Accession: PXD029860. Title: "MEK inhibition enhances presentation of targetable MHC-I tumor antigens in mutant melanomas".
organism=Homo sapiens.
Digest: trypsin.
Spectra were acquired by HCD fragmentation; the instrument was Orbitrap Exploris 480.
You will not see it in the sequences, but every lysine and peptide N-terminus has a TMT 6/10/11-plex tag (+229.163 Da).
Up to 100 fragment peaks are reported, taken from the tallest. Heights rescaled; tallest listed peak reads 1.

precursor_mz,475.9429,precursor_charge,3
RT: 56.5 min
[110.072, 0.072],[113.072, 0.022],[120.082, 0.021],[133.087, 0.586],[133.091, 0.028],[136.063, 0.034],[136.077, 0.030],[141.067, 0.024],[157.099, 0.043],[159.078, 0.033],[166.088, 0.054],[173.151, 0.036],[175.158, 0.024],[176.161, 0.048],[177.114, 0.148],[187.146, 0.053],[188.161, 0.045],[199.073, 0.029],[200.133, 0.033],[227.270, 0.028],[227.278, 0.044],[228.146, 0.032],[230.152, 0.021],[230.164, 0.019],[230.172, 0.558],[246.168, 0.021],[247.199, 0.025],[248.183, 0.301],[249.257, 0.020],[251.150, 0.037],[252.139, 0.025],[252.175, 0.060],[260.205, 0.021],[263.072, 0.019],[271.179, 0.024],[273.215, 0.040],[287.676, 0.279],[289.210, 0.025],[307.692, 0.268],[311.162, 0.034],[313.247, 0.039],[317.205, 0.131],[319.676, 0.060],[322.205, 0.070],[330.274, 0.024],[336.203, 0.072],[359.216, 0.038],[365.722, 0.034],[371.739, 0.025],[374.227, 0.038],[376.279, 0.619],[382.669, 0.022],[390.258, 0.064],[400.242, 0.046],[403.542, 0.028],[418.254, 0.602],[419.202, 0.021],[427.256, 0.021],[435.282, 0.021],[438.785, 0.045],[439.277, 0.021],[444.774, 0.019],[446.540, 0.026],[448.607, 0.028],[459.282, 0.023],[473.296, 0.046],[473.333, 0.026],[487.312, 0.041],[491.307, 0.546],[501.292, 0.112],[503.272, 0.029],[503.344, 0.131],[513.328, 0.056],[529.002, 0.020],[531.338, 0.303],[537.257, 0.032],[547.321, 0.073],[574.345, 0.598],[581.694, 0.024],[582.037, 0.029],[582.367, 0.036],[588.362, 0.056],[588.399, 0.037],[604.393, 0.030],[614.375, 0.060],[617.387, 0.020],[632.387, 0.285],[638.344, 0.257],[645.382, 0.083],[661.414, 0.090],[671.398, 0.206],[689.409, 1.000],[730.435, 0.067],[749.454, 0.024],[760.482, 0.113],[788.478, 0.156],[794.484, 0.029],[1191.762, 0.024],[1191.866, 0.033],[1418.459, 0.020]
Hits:
- STITGVM[Oxidation]DK	secure
Modified residues: oxidation on M7 | Intensity explained: 64% | Backbone bonds with an ion: 8 of 8 | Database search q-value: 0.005 | Organism: Homo sapiens | Measured neutral mass: 1424.807 Da | Specificity: one end was not made by the enzyme | Stretches of unproven order: none
Fragment annotation: 141.067 = TG-H2O internal; 157.099 = GV internal; 159.078 = TG internal; 230.172 = cleaved tag; 263.072 = M[Oxidation]D internal; 287.676 = y3-CH4SO 2+; 289.210 = a1; 311.162 = y3-NH3 2+; 317.205 = b1; 319.676 = y3 2+; 376.279 = y1; 390.258 = a2; 400.242 = b2-H2O; 418.254 = b2; 473.296 = y2-H2O; 491.307 = y2; 503.344 = a3; 513.328 = b3-H2O; 531.338 = b3; 574.345 = y3-CH4SO; 604.393 = a4; 614.375 = b4-H2O; 632.387 = b4; 638.344 = y3; 661.414 = a5; 671.398 = b5-H2O; 689.409 = b5; 730.435 = y5-CH4SO; 760.482 = a6; 788.478 = b6